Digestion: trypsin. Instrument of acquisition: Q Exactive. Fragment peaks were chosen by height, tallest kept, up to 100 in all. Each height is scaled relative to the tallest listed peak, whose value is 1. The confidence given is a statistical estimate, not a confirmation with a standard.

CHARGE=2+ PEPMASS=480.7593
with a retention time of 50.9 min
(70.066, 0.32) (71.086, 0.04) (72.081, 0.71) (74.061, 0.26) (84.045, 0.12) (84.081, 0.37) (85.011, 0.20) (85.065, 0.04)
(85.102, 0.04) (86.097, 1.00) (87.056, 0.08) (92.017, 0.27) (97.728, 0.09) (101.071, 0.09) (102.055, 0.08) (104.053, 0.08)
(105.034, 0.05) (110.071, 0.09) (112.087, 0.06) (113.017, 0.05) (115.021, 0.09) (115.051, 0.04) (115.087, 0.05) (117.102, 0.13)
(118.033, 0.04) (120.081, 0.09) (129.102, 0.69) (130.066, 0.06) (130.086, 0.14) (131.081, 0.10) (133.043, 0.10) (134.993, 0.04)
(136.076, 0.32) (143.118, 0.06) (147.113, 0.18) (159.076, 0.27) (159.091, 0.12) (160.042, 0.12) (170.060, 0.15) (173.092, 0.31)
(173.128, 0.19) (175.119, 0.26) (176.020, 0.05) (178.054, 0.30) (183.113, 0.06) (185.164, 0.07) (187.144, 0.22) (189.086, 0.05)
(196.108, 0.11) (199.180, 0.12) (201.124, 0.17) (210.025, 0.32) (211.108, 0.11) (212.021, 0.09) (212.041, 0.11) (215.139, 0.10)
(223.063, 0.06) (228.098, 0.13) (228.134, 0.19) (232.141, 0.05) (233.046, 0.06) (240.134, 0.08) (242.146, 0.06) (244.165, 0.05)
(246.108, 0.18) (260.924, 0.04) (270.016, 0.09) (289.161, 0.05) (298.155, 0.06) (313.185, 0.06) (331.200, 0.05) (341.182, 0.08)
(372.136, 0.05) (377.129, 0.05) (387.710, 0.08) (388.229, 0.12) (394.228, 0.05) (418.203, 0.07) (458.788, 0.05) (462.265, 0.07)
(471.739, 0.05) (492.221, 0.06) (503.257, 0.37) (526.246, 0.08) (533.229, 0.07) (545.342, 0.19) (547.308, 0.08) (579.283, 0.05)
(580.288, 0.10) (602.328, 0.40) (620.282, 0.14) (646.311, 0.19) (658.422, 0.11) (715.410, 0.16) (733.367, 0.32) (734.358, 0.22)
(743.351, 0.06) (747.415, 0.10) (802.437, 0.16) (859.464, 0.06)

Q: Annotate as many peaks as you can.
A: y1 +R 175.12; y2 +N 289.16; y3 +V 388.23; y4 +D 503.26; y5 +V 602.33; y6 +L 715.41; y7 +S 802.44; y8 +G 859.46; b2 +TG 159.08; b3 +S 246.11; b3-18 228.10; b4-18 341.18; a1 74.06; a2 131.08; Imm-V 72.08; Imm-L/I 86.10; Imm-N 87.06; Imm-R-17 112.09

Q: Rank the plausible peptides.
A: TGSLVDVNR
Match probability: 0.99

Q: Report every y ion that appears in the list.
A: y1, y2, y3, y4, y5, y6, y7 and y8.

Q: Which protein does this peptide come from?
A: Protein mago nashi (mago, P49028), residues 105 to 113.

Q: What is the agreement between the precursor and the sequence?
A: Taking 480.7591 as the calculated m/z, the error equals +0.5 ppm.

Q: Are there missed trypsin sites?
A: There are none.